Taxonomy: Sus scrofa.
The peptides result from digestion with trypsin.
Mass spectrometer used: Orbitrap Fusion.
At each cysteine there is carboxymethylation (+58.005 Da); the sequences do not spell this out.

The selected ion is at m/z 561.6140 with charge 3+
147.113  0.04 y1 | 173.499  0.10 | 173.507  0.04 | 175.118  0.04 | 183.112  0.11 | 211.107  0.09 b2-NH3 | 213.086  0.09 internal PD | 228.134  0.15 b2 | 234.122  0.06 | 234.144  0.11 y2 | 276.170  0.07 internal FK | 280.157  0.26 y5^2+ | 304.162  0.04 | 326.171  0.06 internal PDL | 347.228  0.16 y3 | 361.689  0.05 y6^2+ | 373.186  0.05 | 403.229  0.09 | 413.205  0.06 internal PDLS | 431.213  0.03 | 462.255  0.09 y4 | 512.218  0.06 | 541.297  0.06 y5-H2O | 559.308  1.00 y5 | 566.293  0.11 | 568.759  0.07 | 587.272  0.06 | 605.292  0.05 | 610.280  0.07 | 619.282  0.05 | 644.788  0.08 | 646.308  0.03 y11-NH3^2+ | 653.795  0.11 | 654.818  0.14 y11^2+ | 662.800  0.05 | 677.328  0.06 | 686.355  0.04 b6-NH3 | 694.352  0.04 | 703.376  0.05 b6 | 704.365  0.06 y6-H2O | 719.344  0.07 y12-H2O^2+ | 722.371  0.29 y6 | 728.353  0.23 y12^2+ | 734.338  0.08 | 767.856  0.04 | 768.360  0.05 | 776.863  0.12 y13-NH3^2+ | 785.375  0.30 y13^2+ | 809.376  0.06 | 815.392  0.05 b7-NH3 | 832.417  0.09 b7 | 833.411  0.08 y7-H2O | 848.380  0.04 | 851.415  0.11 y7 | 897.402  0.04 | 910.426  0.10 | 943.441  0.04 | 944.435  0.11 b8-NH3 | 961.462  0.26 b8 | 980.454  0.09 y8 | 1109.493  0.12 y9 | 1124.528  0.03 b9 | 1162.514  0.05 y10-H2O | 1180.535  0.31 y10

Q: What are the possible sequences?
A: LNFKAEEEYPDLSK (confidence 99%)

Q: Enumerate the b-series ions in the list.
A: b2, b6, b7, b8 and b9.

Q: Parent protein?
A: Creatine kinase M-type (CKM, Q5XLD3), residues 12 to 25.

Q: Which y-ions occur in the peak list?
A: y1, y2, y3, y4, y5, y6, y7, y8, y9, y10, y11, y12 and y13.